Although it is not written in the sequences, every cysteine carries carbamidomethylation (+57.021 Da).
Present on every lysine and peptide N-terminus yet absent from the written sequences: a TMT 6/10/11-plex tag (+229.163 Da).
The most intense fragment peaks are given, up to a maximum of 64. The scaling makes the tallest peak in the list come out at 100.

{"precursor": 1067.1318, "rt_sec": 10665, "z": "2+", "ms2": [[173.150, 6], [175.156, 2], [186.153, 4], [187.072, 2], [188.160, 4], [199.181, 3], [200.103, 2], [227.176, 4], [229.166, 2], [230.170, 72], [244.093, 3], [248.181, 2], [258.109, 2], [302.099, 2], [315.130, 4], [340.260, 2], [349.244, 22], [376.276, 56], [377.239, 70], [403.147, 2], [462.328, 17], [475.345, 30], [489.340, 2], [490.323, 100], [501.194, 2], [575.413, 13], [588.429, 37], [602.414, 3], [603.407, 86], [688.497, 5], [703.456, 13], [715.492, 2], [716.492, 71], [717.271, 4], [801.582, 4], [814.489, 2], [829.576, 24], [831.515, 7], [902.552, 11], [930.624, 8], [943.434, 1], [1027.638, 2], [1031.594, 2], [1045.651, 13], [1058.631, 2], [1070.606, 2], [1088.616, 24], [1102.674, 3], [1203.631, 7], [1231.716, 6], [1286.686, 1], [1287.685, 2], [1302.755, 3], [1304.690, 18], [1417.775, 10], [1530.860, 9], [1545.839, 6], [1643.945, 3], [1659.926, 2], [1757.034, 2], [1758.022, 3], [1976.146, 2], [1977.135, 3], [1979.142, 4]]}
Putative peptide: FLILITDGEAQDIVK - 0.99
Error: -0.4 ppm; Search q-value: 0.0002; From protein: Collagen alpha-6(VI) chain (COL6A6, A6NMZ7); Protein positions: 725-739; Protein's organism: Homo sapiens; Neutral mass: 2132.249 Da; Stretches of unproven order: none
Assignments: 187.07 internal GE | 199.18 internal LI-CO | 200.10 internal AQ | 227.18 internal LI | 230.17 whole tag | 244.09 internal QD | 258.11 internal GEA | 302.10 internal DGE | 315.13 internal AQD | 340.26 internal LIL | 349.24 a1 | 376.28 y1 | 377.24 b1 | 403.15 internal TDGE | 462.33 a2 | 475.35 y2 | 490.32 b2 | 575.41 a3 | 588.43 y3 | 603.41 b3 | 688.50 a4 | 703.46 y4 | 716.49 b4 | 801.58 a5 | 814.49 y5-NH3 | 829.58 b5 | 831.52 y5 | 902.55 y6 | 930.62 b6 | 1027.64 b7-H2O | 1031.59 y7 | 1045.65 b7 | 1070.61 y8-H2O | 1088.62 y8 | 1102.67 b8 | 1231.72 b9 | 1286.69 y10-H2O | 1287.69 y10-H2O M+1 | 1302.76 b10 | 1304.69 y10 | 1417.78 y11 | 1530.86 y12 | 1545.84 b12 | 1643.95 y13 | 1757.03 y14

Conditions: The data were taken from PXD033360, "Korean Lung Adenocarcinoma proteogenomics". The material is from Homo sapiens. Experimental condition: material: lung tissue; clinical group: never-smoker lung adenocarcinoma without EGFR or ALK alteration; extract: tryptic peptides, high-pH reversed-phase fraction, global proteome; fraction: 19. The sample was digested using trypsin. Instrument used: Q Exactive. Fragmentation used: HCD.